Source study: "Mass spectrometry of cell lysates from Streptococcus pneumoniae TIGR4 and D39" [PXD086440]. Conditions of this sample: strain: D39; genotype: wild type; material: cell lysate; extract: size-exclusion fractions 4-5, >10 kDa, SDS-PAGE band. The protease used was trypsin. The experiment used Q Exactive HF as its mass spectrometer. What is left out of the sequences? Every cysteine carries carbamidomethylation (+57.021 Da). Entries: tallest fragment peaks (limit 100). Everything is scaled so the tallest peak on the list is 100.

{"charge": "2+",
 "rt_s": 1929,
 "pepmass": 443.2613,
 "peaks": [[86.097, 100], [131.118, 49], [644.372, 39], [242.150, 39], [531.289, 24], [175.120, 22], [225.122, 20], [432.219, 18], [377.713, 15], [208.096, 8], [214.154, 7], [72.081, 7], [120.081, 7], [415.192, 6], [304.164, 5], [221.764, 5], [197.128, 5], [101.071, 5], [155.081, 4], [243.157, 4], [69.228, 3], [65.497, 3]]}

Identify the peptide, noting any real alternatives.
LQIVQER
Match confidence: 99%

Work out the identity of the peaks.
immonium V 72.081, immonium L/I 86.097, immonium Q 101.071, y1 175.120, a2 214.154, b2-17 225.122, b2 242.150, y2 304.164, y6-18^2+ 377.713, y3-17 415.192, y3 432.219, y4 531.289, y5 644.372

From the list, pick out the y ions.
y1, y2, y3, y4 and y5.

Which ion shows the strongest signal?
The m/z 86.097 peak is immonium L/I, meaning the immonium ion of leucine or isoleucine.